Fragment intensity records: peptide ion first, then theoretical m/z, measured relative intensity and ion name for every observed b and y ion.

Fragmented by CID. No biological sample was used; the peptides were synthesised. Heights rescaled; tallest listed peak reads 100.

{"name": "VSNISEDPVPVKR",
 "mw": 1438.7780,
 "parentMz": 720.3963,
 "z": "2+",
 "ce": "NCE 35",
 "mz_array": [301.151,303.214,348.232,402.282,414.235,470.267,499.335,501.267,513.783,598.404,627.346,630.309,633.340,670.862,695.456,745.336,810.483,842.389,939.526,941.457,1026.558,1038.510,1137.579,1139.642,1253.685,1265.674,1340.717],
 "intensity_array": [5,1,1,1,6,1,28,2,3,2,5,3,1,10,100,20,18,1,11,8,37,1,1,3,1,1,1],
 "ion": ["b3","y2","y6²⁺","y3","b4","y8²⁺","y4","b5","y9²⁺","y5","y11²⁺","b6","b12²⁺","y12²⁺","y6","b7","y7","b8","y8","b9","y9","b10","b11","y10","y11","b12","y12"]}

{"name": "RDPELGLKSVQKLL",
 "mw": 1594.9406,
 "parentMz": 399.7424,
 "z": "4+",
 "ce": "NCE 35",
 "mz_array": [132.102,185.098,187.144,245.186,249.619,251.173,272.135,303.843,306.161,310.211,329.218,334.672,344.224,365.877,366.913,369.188,373.281,391.214,408.271,408.563,409.927,442.278,464.813,480.620,488.956,493.324,498.231,501.340,548.311,549.866,600.408,611.315,612.341,614.387,668.336,687.440,781.420,815.535,909.515],
 "intensity_array": [1,1,1,1,9,1,5,1,18,1,7,5,1,1,30,7,1,3,3,3,1,1,10,1,1,100,44,3,1,27,1,2,1,1,1,1,1,1,1],
 "ion": ["y1","b3²⁺","y3²⁺","y2","b4²⁺","y4²⁺","b2","b8³⁺","b5²⁺","y8³⁺","y9³⁺","b6²⁺","y6²⁺","b10³⁺","y10³⁺","b3","y3","b7²⁺","y7²⁺","b11³⁺","y11³⁺","y12³⁺","y8²⁺","y13³⁺","b13³⁺","y9²⁺","b4","y4","b10²⁺","y10²⁺","y5","b5","b11²⁺","y11²⁺","b6","y6","b7","y7","b8"]}

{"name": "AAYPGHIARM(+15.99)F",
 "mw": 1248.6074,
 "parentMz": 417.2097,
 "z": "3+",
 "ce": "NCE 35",
 "mz_array": [143.081,166.086,235.115,299.143,306.145,313.122,327.176,355.685,391.203,395.705,403.198,424.216,460.219,469.223,469.254,472.742,540.260,542.771,554.274,589.792,597.278,653.344,710.362,790.403,847.424,944.477],
 "intensity_array": [5,1,1,1,4,1,1,1,1,2,1,1,1,1,1,33,2,1,100,5,1,1,1,1,1,1],
 "ion": ["b2","y1","y3²⁺","b6²⁺","b3","y2","y5²⁺","b7²⁺","b8²⁺","y6²⁺","b4","y7²⁺","b5","y3","b9²⁺","y8²⁺","y4","b10²⁺","y9²⁺","y10²⁺","b6","y5","b7","y6","y7","y8"]}

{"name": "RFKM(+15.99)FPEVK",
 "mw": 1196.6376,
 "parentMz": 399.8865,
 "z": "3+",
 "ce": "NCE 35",
 "mz_array": [147.113,216.640,236.642,246.181,290.157,304.177,310.176,363.691,375.224,383.694,412.218,432.272,447.741,472.277,476.739,521.276,526.273,579.307,619.345,726.376,766.380,823.428,894.475,952.471],
 "intensity_array": [10,1,4,80,4,5,2,14,2,6,2,22,1,29,100,1,29,2,9,3,1,1,1,1],
 "ion": ["y1","b3²⁺","y4²⁺","y2","b4²⁺","b2","y5²⁺","b5²⁺","y3","y6²⁺","b6²⁺","b3","y7²⁺","y4","b7²⁺","y8²⁺","b8²⁺","b4","y5","b5","y6","b6","y7","b7"]}

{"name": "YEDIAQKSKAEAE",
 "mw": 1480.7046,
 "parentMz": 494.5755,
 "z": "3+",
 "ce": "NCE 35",
 "mz_array": [148.060,219.098,293.113,317.656,348.140,381.703,408.140,419.177,424.711,445.733,468.227,481.251,521.224,532.275,537.793,547.272,567.793,592.261,595.307,632.314,634.304,659.828,667.833,720.320,762.399,848.415,890.458,935.447,961.495,1063.542,1074.579],
 "intensity_array": [2,3,18,1,1,2,7,1,1,4,1,9,3,1,14,1,1,2,100,3,5,63,9,2,2,1,1,1,1,1,1],
 "ion": ["y1","y2","b2","y6²⁺","y3","y7²⁺","b3","y4","b7²⁺","y8²⁺","b8²⁺","y9²⁺","b4","b9²⁺","y10²⁺","y5","b10²⁺","b5","y11²⁺","b11²⁺","y6","y12²⁺","b12²⁺","b6","y7","b7","y8","b8","y9","b9","y10"]}

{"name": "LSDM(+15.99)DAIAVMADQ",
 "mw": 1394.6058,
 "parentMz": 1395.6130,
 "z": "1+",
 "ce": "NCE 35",
 "mz_array": [563.249,578.213,634.286,649.250,747.371,762.334,818.408,833.371,932.439,933.435,1063.480,1080.470,1134.517,1195.497,1249.544],
 "intensity_array": [1,4,15,10,4,24,3,23,100,5,62,4,59,4,74],
 "ion": ["y5","b5","y6","b6","y7","b7","y8","b8","b9","y9","b10","y10","b11","y11","b12"]}

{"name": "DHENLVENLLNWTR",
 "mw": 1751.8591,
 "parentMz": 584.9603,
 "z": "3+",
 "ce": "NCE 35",
 "mz_array": [175.119,248.593,253.093,276.167,288.648,305.135,345.190,354.669,382.136,401.732,419.190,458.754,462.246,476.212,496.179,523.275,532.754,576.289,589.296,609.263,629.351,646.318,686.373,689.373,708.331,739.357,750.894,789.881,802.457,819.423,837.374,916.500,951.417,1045.542,1064.501,1144.611,1177.585,1291.628],
 "intensity_array": [3,1,3,14,3,1,7,7,1,4,6,6,31,21,2,15,98,75,4,16,2,15,1,100,18,17,2,13,5,1,11,7,28,5,16,1,2,1],
 "ion": ["y1","b4²⁺","b2","y2","y4²⁺","b5²⁺","y5²⁺","b6²⁺","b3","y6²⁺","b7²⁺","y7²⁺","y3","b8²⁺","b4","y8²⁺","b9²⁺","y4","b10²⁺","b5","y10²⁺","b11²⁺","y11²⁺","y5","b6","b12²⁺","y12²⁺","b13²⁺","y6","y13²⁺","b7","y7","b8","y8","b9","y9","b10","b11"]}

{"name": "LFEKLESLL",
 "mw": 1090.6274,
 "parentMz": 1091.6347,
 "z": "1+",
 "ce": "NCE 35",
 "mz_array": [390.202,461.261,518.297,574.345,631.381,702.440,760.424,831.482,847.456,960.540,978.551],
 "intensity_array": [2,1,3,1,9,4,18,5,17,100,2],
 "ion": ["b3","y4","b4","y5","b5","y6","b6","y7","b7","b8","y8"]}

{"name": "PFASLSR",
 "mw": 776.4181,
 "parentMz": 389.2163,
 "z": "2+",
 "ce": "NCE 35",
 "mz_array": [175.119,245.128,262.151,267.156,316.166,340.690,375.235,403.198,462.267,516.282,533.304,603.314,680.373],
 "intensity_array": [1,31,3,1,10,1,5,2,19,1,100,1,23],
 "ion": ["y1","b2","y2","y5²⁺","b3","y6²⁺","y3","b4","y4","b5","y5","b6","y6"]}